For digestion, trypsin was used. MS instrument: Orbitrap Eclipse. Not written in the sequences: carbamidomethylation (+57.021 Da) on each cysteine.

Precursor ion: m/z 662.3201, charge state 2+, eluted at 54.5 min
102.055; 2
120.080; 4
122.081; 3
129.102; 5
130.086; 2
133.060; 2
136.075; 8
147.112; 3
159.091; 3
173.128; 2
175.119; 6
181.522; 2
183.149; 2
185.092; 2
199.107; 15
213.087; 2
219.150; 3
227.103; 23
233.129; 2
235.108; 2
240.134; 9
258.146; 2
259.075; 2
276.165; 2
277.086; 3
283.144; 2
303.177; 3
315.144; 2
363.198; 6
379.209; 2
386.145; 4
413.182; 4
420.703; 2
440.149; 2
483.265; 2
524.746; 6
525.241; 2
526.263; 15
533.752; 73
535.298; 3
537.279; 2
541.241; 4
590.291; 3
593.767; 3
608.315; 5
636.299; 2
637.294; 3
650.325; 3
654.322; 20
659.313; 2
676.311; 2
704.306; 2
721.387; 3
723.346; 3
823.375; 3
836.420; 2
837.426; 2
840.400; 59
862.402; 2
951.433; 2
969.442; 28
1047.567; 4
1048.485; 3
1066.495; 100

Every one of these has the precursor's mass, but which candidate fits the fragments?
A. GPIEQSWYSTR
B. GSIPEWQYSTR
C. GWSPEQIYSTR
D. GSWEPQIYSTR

B, GSIPEWQYSTR.

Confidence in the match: 99%
Assigned peaks: 1066.495 -> y8; 533.752 -> y8(2+); 840.400 -> y6; 969.442 -> y7; 227.103 -> internal PE; 654.322 -> y5; 199.107 -> internal PE-CO; 526.263 -> y4; 240.134 -> b3-H2O; 136.075 -> Imm-Y; 363.198 -> y3; 175.119 -> y1; 524.746 -> y8-H2O(2+); 541.241 -> internal PEWQ; 413.182 -> internal PEW; 159.091 -> Imm-W; 590.291 -> y9(2+); 1048.485 -> b9; 637.294 -> y5-NH3; 823.375 -> y6-NH3; 951.433 -> y7-H2O; 525.241 -> y8-NH3(2+); 704.306 -> internal PEWQY; 315.144 -> internal WQ; 258.146 -> b3; 276.165 -> y2; 102.055 -> Imm-E; 420.703 -> y6(2+)